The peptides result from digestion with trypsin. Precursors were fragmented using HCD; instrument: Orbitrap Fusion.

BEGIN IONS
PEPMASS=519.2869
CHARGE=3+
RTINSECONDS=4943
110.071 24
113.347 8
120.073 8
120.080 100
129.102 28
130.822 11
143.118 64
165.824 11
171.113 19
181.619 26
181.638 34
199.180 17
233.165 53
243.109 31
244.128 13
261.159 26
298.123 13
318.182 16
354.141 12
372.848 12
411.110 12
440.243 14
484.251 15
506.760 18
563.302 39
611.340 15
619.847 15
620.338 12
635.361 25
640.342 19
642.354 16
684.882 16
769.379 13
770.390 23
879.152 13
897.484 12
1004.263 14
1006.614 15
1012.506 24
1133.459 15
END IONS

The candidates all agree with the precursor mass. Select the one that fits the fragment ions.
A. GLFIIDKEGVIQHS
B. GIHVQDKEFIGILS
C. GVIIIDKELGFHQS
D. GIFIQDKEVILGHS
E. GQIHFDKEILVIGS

A fits best. Count the b and y ions that match: 11 for A, 1 for B, 0 for C, 5 for D and 0 for E.

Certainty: high
What each peak is:
  110.071 Imm-H
  120.080 Imm-F
  143.118 a2
  171.113 b2
  233.165 int. LF-CO
  243.109 y2
  244.128 int. DK
  261.159 int. LF
  318.182 b3
  354.141 y3-NH3
  440.243 y8-H2O++
  484.251 y4
  506.760 y9++
  563.302 y10++
  619.847 y11++
  640.342 y6
  769.379 y7
  897.484 y8
  1012.506 y9